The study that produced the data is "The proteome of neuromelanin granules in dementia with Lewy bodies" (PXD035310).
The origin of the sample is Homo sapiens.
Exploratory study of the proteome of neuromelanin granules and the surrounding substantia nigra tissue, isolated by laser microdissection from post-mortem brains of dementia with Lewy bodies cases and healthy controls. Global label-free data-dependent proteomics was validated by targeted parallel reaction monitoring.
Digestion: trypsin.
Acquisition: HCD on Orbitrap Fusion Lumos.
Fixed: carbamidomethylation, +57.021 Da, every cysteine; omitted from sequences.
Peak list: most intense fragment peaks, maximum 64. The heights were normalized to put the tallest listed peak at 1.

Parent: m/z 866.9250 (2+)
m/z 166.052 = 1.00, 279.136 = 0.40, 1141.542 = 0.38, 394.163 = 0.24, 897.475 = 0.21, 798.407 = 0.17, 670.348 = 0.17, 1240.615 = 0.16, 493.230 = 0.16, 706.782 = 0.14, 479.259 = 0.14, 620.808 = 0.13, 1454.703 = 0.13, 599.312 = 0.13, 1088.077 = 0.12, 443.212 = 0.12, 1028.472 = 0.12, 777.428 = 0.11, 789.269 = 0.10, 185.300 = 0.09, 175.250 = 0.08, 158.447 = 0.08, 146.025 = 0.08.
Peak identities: y1 +M(+15.99) = 166.05, y2 +I = 279.14, y3 +D = 394.16, y4 +V = 493.23, b5 = 599.31, b6 +A = 670.35, b7 +Q = 798.41, b8 +V = 897.48, b10 +DE = 1141.54, b11 +V = 1240.62, b13 +VD = 1454.70, VDEV internal = 443.21
Candidates, best first:
- LQQTQAQVDEVVDIM(+15.99): secure, 99%
Mods: oxidation on M15; Chemical formula: C72H121N19O28S; Monoisotopic mass: 1731.8349 Da; Intensity explained: 73%; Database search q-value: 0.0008; Termini: one end was not made by the enzyme; Order taken from the database: L1-Q5, D9-E10